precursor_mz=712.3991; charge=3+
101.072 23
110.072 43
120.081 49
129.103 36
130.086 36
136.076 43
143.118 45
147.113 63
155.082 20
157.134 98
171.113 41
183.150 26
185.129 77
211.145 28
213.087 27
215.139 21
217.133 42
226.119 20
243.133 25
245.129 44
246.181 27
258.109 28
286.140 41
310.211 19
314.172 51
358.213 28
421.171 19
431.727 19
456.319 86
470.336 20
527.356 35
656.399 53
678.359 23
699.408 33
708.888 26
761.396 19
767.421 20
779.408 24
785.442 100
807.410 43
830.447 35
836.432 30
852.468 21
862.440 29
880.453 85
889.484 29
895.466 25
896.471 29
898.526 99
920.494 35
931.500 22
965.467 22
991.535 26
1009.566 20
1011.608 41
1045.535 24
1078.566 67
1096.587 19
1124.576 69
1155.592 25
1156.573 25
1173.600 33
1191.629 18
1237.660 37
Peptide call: SSRYLATTPFLLEEAPIVK
Match probability: 99%
Modifications: none
Calculated monoisotopic mass: 2134.1674 Da
Mass error: +3.8 ppm
Share of listed intensity explained: 51%
Organism: Mus musculus
Neutral mass: 2134.175 Da
Order not shown by the fragments: S1-A6, P9-F10, P16-I17
Marked peaks: 120.08 = imm F, 129.10 = y1-18, 130.09 = y1-17, 136.08 = imm Y, 147.11 = y1, 183.15 = int PI-28, 211.15 = int PI, 215.14 = int LE-28, 217.13 = int PF-28, 243.13 = int LE, 245.13 = int PF, 246.18 = y2, 310.21 = int PIV, 358.21 = int PFL, 431.73 = b8-18^2+, 456.32 = y4, 527.36 = y5, 656.40 = y6, 678.36 = b6, 761.40 = b7-18, 779.41 = b7, 785.44 = y7, 862.44 = b8-18, 880.45 = b8, 898.53 = y8, 1011.61 = y9, 1096.59 = a10, 1124.58 = b10, 1237.66 = b11
Probable second peptide in the scan: IADALASAAGHLDDLPGALSALSDLHAHK [z=4] - 185.13 = b2, 807.41 = y7, 920.49 = y8, 991.54 = y9, 1078.57 = y10

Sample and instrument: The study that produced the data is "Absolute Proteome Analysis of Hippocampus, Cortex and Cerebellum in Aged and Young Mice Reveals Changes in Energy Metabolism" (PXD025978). Sample from Mus musculus. Sample conditions: strain: C57BL/10J; extract: SDS lysate, MED FASP LysC and trypsin digest. Protein cleavage by trypsin. Instrument = Q Exactive HF; fragmentation = HCD.